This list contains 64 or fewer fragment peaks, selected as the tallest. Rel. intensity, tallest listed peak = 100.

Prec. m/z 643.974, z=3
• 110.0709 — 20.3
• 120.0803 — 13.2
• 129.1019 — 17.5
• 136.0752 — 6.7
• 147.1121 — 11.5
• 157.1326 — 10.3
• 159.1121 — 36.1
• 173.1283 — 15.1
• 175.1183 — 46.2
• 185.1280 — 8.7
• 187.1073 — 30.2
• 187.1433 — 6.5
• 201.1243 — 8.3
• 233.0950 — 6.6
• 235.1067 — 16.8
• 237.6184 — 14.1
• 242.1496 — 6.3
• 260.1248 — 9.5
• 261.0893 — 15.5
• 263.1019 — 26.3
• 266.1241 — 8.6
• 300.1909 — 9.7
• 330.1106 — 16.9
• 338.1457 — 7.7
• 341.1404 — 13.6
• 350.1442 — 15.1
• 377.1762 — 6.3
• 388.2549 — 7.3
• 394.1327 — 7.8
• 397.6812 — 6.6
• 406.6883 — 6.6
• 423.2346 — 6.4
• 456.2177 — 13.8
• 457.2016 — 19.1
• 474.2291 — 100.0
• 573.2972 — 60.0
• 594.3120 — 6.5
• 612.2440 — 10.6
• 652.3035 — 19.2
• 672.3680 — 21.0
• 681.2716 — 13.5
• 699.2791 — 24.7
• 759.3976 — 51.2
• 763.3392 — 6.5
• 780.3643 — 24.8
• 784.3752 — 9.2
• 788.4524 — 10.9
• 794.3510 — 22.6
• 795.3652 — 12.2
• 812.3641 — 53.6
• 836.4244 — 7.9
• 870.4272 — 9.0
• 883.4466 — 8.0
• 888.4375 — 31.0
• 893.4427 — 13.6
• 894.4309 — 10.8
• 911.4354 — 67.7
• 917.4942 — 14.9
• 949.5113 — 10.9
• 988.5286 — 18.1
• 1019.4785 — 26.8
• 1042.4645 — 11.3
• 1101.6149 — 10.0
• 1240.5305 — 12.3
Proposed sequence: HQQW(+31.99)SLVMESVVPSDR
Estimated confidence: probable, 85%
Other possibilities: other - outside chance, 15%
Calculated monoisotopic mass: 1928.9051 Da
Intensity explained: 70%
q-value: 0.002
Protein: Fibroblast growth factor receptor 3 (FGFR3, P22607)
Location: 208-223
Protein's organism: Homo sapiens
Stretches of unproven order: H1-Q2, Q3-W4, S14-D15
Annotated peaks:
• 110.0709 — 20.3 [immonium H]
• 120.0803 — 13.2 [n/a]
• 129.1019 — 17.5 [n/a]
• 136.0752 — 6.7 [n/a]
• 147.1121 — 11.5 [n/a]
• 157.1326 — 10.3 [n/a]
• 159.1121 — 36.1 [internal-SV-CO]
• 173.1283 — 15.1 [internal-SL-CO]
• 175.1183 — 46.2 [y1]
• 185.1280 — 8.7 [n/a]
• 187.1073 — 30.2 [internal-SV]
• 187.1433 — 6.5 [n/a]
• 201.1243 — 8.3 [internal-SL]
• 233.0950 — 6.6 [internal-ME-CO]
• 235.1067 — 16.8 [n/a]
• 237.6184 — 14.1 [y4(2+)]
• 242.1496 — 6.3 [n/a]
• 260.1248 — 9.5 [n/a]
• 261.0893 — 15.5 [internal-ME]
• 263.1019 — 26.3 [n/a]
• 266.1241 — 8.6 [b2]
• 300.1909 — 9.7 [internal-SLV]
• 330.1106 — 16.9 [n/a]
• 338.1457 — 7.7 [n/a]
• 341.1404 — 13.6 [b5-H2O(2+)]
• 350.1442 — 15.1 [b5(2+)]
• 377.1762 — 6.3 [y3]
• 388.2549 — 7.3 [n/a]
• 394.1327 — 7.8 [n/a]
• 397.6812 — 6.6 [b6-H2O(2+)]
• 406.6883 — 6.6 [b6(2+)]
• 423.2346 — 6.4 [n/a]
• 456.2177 — 13.8 [b7(2+)]
• 457.2016 — 19.1 [y4-NH3]
• 474.2291 — 100.0 [y4]
• 573.2972 — 60.0 [y5]
• 594.3120 — 6.5 [n/a]
• 612.2440 — 10.6 [b4]
• 652.3035 — 19.2 [n/a]
• 672.3680 — 21.0 [y6]
• 681.2716 — 13.5 [b5-H2O]
• 699.2791 — 24.7 [b5]
• 759.3976 — 51.2 [y7]
• 763.3392 — 6.5 [n/a]
• 780.3643 — 24.8 [n/a]
• 784.3752 — 9.2 [a6]
• 788.4524 — 10.9 [n/a]
• 794.3510 — 22.6 [b6-H2O]
• 795.3652 — 12.2 [n/a]
• 812.3641 — 53.6 [b6]
• 836.4244 — 7.9 [n/a]
• 870.4272 — 9.0 [y8-H2O]
• 883.4466 — 8.0 [n/a]
• 888.4375 — 31.0 [y8]
• 893.4427 — 13.6 [n/a]
• 894.4309 — 10.8 [n/a]
• 911.4354 — 67.7 [b7]
• 917.4942 — 14.9 [n/a]
• 949.5113 — 10.9 [n/a]
• 988.5286 — 18.1 [n/a]
• 1019.4785 — 26.8 [y9]
• 1042.4645 — 11.3 [b8]
• 1101.6149 — 10.0 [n/a]
• 1240.5305 — 12.3 [b10-H2O]

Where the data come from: Sample: Homo sapiens. The sample: strain: A549; material: cell lysate immunoprecipitate; genotype: FGFR3 overexpression; extract: anti-FLAG immunoprecipitation. The digesting enzyme was trypsin. Mass spectrometer Orbitrap Exploris 480, fragmentation HCD.